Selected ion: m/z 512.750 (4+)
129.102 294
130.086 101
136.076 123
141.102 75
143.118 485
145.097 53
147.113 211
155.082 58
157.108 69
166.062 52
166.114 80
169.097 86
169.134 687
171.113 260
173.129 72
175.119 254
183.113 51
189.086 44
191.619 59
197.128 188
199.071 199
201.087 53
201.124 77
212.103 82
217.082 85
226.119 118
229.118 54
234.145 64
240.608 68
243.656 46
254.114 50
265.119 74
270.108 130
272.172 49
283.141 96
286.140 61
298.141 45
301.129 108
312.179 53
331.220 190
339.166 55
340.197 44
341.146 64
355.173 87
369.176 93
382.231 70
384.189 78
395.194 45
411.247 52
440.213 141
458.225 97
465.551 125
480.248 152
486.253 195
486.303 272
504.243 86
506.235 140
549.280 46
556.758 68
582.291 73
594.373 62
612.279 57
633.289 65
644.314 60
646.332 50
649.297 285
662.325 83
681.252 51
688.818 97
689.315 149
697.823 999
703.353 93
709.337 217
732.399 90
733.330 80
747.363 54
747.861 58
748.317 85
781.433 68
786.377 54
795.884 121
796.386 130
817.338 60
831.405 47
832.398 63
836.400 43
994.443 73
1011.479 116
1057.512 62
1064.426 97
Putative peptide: AVN[Deamidated]TAPVPGQTPHDESDRR, 99%
Chemical formula: C84H134N28O32 | Theoretical neutral mass: 2046.9719 Da | Share of listed intensity explained: 43% | Backbone bonds with an ion: 12 of 18 | Source protein: Synaptotagmin-7 (SYT7, O43581)
Annotated peaks: 143.118 a2 | 157.108 y1-H2O | 166.114 y2²⁺ | 171.113 b2 | 175.119 y1 | 283.141 PGQ internal | 286.140 b3 | 331.220 y2 | 369.176 b4-H2O | 384.189 PGQT internal | 440.213 b5-H2O | 458.225 b5 | 465.551 y12³⁺ | 506.235 y8²⁺ | 556.758 y9²⁺ | 612.279 y10-NH3²⁺ | 644.314 y5-H2O | 649.297 y11²⁺ | 662.325 y5 | 681.252 PHDESD internal | 688.818 y12-H2O²⁺ | 689.315 y12-NH3²⁺ | 697.823 y12²⁺ | 747.363 y13²⁺ | 747.861 y13²⁺ iso1 | 795.884 y14²⁺ | 796.386 y14²⁺ iso1 | 831.405 y15²⁺ | 994.443 y8-NH3

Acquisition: The sample was obtained from Homo sapiens. The protease used was trypsin. Method used for fragmentation: HCD.